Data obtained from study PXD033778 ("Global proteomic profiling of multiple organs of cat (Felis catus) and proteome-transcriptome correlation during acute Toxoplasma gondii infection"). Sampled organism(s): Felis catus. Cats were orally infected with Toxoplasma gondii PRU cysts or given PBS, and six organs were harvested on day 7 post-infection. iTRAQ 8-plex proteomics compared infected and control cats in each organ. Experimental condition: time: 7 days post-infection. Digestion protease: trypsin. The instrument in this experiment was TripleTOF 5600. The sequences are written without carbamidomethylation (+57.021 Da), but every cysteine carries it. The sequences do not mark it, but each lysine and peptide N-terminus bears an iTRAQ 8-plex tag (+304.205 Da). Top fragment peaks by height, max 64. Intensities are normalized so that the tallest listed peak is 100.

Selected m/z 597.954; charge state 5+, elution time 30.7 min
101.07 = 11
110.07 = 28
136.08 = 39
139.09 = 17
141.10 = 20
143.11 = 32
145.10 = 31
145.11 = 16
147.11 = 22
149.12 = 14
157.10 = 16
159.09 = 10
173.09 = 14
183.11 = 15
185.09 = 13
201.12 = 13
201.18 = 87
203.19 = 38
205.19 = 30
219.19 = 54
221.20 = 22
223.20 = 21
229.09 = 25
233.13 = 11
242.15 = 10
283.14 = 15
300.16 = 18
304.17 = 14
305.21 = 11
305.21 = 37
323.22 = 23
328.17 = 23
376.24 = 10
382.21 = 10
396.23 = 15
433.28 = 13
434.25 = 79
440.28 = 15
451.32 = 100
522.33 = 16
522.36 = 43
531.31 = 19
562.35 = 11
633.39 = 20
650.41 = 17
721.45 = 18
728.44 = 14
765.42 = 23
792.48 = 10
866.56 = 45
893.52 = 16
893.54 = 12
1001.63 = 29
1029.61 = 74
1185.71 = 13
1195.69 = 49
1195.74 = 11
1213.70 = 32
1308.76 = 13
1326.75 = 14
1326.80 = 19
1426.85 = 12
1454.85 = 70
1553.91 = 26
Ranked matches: {"EKYPSLQVIGGNVVTAAQAK": "99%"}
Elemental formula: C113[13C]21H225N34[15N]3O38
Theoretical neutral mass: 2984.7427 Da
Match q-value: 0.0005
From protein: Inosine-5'-monophosphate dehydrogenase (IMPDH2, A0ABI8ASS7)
Measured neutral mass: 2984.734 Da
Ions assigned: immonium Y at 136.08 | internal TA at 173.09 | internal GGN at 229.09 | internal LQ at 242.15 | intact tag at 305.21 | b1+ at 434.25 | y1+ at 451.32 | y2+ at 522.36 | y3-NH3+ at 633.39 | y3+ at 650.41 | y4+ at 721.45 | y5+ at 792.48 | b2+ at 866.56 | y6+ at 893.54 | a3+ at 1001.63 | b3+ at 1029.61 | a5+ at 1185.71 | b5-H2O+ at 1195.69 | b5+ at 1213.70 | b6-H2O+ at 1308.76 | b6+ at 1326.80 | a7+ at 1426.85 | b7+ at 1454.85 | b8+ at 1553.91